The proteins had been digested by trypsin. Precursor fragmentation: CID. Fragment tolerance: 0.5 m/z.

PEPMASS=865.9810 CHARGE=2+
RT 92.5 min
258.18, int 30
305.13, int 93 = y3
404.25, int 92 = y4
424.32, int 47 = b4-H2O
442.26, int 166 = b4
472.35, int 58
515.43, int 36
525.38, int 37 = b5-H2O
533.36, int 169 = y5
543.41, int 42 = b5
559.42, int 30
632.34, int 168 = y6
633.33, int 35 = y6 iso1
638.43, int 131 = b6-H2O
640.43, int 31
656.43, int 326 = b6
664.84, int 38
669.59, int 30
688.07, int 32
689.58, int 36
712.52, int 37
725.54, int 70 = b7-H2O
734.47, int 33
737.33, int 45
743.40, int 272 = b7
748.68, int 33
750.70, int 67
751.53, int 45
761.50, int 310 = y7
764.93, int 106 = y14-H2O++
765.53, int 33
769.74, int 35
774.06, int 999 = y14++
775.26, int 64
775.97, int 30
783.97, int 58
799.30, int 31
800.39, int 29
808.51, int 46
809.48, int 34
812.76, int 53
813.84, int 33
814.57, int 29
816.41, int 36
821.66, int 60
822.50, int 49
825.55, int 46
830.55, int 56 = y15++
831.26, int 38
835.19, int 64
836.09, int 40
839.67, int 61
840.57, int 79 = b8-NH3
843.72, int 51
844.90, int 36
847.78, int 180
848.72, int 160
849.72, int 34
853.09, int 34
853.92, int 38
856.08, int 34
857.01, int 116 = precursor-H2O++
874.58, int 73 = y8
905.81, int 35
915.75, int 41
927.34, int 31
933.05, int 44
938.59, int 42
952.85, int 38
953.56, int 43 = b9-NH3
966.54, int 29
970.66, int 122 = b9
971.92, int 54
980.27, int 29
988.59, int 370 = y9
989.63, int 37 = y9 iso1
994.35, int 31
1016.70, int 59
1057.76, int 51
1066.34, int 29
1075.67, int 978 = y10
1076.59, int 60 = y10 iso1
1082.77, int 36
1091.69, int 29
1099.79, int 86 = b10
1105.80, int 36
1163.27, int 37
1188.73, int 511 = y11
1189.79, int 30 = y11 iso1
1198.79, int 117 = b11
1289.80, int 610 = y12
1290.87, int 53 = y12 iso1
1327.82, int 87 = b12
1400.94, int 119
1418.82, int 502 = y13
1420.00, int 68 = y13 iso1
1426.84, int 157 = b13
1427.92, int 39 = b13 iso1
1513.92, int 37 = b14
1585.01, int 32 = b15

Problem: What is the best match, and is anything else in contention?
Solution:
1) ALKETLSNIEVEVSAK | almost certain